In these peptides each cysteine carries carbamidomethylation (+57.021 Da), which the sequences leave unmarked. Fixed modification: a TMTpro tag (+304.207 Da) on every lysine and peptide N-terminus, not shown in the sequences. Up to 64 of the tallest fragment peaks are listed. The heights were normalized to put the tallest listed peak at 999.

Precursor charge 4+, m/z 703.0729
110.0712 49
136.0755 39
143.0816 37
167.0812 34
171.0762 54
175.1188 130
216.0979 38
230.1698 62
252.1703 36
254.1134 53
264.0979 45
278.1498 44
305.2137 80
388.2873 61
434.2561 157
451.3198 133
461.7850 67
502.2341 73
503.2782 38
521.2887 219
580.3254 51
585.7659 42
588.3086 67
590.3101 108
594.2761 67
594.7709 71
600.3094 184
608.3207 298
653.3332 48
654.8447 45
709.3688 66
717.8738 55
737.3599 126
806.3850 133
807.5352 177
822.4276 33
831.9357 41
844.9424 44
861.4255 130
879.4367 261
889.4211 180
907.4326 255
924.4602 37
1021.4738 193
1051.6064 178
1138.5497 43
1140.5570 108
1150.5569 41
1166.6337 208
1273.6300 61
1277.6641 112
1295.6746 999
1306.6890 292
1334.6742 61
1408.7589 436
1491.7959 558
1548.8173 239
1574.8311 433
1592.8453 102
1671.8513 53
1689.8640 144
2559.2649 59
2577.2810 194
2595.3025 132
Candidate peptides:
1) ESSES[Phospho]TNTT[Phospho]IEDEDTKVR 50%
2) ESSES[Phospho]TNT[Phospho]TIEDEDTKVR 30%
3) ESSEST[Phospho]NTT[Phospho]IEDEDTKVR 10%
4) ESSEST[Phospho]NT[Phospho]TIEDEDTKVR 5%
These differ only in where the modification sits.
Organism: Rattus norvegicus | Precursor neutral mass: 2808.262 Da
Annotated peaks (first sequence):
y1 175.1188
TN internal 216.0979
tag ion 305.2137
b1 434.2561
y5^2+ 461.7850
b2-H2O 503.2782
b2 521.2887
a3 580.3254
b3-H2O 590.3101
b3 608.3207
a4 709.3688
b4 737.3599
b5-H3PO4 806.3850
y4 807.5352
b6-H3PO4 907.4326
b7-H3PO4 1021.4738
y6 1051.6064
y7 1166.6337
y8-H2O 1277.6641
y8 1295.6746
y9 1408.7589
y10-H3PO4 1491.7959
y11-H3PO4 1592.8453

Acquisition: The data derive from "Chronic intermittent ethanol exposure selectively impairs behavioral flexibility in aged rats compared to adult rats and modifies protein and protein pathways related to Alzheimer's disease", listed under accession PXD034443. Organism: Rattus norvegicus. Sample details: material: hippocampus; time: young adult (8 weeks old at start); extract: phosphopeptide enrichment; tmt mix: ethanol gavage and water gavage rats; fraction: 3. The proteins had been digested by trypsin. The mass spectrometer was Q Exactive HF.